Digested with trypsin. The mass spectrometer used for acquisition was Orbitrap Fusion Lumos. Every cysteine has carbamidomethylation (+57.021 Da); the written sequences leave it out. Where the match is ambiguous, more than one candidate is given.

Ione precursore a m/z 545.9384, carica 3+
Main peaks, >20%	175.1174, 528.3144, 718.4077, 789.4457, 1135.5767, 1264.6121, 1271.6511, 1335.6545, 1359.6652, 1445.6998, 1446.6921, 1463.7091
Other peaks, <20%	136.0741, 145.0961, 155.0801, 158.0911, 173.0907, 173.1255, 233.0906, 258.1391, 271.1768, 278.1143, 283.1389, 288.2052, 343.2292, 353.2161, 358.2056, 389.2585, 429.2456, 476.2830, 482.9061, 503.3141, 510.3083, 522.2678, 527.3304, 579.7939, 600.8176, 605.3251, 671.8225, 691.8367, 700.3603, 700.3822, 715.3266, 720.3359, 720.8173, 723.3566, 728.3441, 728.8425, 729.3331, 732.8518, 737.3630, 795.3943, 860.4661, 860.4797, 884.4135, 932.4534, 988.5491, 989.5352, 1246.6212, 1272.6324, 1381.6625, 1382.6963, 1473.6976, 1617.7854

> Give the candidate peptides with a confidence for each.
ATQAEM(ox)QAALESNKK, probability 99%

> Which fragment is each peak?
* 145.0961 = a2
* 155.0801 = b2-H2O
* 173.0907 = b2
* 283.1389 = b3-H2O
* 476.2830 = y4
* 605.3251 = y5
* 718.4077 = y6
* 723.3566 = y13-H2O^2
* 789.4457 = y7
* 860.4797 = y8
* 988.5491 = y9
* 1135.5767 = y10
* 1246.6212 = y11-H2O
* 1264.6121 = y11
* 1271.6511 = y12-CH4SO
* 1335.6545 = y12
* 1445.6998 = y13-H2O
* 1446.6921 = y13-NH3
* 1463.7091 = y13

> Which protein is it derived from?
Probable methylmalonate-semialdehyde/malonate-semialdehyde dehydrogenase [acylating], mitochondrial (CG17896, Q7KW39), residues 60 to 74 (not unique: other genes encoding it, 1).